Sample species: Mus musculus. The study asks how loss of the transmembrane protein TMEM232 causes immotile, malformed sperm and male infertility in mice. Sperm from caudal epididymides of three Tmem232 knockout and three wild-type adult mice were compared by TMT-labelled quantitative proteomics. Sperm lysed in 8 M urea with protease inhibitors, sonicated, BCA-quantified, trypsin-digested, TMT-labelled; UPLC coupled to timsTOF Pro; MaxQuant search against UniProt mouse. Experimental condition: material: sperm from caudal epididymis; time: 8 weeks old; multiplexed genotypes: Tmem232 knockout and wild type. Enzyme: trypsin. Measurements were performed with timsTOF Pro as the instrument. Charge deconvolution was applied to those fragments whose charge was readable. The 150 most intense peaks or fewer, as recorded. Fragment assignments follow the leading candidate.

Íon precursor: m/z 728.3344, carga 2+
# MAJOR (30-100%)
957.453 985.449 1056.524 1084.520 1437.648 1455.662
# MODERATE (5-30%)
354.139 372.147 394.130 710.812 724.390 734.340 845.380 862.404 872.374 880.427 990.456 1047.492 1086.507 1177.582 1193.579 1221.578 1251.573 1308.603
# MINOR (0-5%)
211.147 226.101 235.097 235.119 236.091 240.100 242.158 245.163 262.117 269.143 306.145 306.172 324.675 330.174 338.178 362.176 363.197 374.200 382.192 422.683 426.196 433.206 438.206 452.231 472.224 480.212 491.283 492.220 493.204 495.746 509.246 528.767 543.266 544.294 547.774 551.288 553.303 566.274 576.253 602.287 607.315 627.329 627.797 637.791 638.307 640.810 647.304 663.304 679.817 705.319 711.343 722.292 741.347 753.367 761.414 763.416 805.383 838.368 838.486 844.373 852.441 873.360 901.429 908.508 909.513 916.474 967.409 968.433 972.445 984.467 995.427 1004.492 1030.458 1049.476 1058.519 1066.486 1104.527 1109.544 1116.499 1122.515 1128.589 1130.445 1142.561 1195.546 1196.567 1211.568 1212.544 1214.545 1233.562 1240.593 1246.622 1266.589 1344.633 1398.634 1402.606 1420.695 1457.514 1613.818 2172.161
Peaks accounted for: no ion series assigned
Suggested sequence: no reliable match